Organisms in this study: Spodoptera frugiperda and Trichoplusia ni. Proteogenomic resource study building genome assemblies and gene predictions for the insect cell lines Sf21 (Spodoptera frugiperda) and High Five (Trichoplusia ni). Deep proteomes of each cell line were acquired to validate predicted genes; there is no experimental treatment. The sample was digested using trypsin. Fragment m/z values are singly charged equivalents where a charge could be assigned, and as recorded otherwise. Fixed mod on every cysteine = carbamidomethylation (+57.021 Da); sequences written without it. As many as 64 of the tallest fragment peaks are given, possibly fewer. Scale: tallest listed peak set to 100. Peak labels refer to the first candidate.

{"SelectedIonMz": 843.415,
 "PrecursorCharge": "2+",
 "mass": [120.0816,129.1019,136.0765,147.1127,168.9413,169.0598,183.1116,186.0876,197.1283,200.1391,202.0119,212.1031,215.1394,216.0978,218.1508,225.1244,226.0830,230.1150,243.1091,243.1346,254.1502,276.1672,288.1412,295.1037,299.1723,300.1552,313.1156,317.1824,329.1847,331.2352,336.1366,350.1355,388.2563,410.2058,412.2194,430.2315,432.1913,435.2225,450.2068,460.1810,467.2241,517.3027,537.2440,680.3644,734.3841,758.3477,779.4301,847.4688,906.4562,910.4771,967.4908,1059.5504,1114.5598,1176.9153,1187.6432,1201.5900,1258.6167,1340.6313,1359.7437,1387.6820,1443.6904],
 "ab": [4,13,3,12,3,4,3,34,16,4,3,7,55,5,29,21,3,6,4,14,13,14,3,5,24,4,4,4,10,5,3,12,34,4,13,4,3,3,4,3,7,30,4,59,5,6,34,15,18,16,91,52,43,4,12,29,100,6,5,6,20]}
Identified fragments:
mz,ion
120.0816,F immonium
129.1019,y(1)-H2O
136.0765,Y immonium
147.1127,y(1)
186.0876,int. GQ
200.1391,y(2)-H2O
215.1394,a(2)
218.1508,y(2)
225.1244,b(2)-H2O
243.1091,int. GQG
243.1346,b(2)
299.1723,int. LGQ
300.1552,b(3)
331.2352,y(3)
336.1366,int. FGM
350.1355,int. YEG
388.2563,y(4)
410.2058,b(4)-H2O
467.2241,b(5)-H2O
517.3027,y(5)
680.3644,y(6)
758.3477,b(8)-H2O
779.4301,y(7)
910.4771,y(8)
967.4908,y(9)
1114.5598,y(10)
1201.5900,y(11)
1258.6167,y(12)
1443.6904,y(14)
ID: ELGQGSFGMVYEGIAK, 0.60; or ELGQGSFGMVYEGLAK, 0.40
The sequence fits with Ile and with Leu.
Neutral mass: 1684.815 Da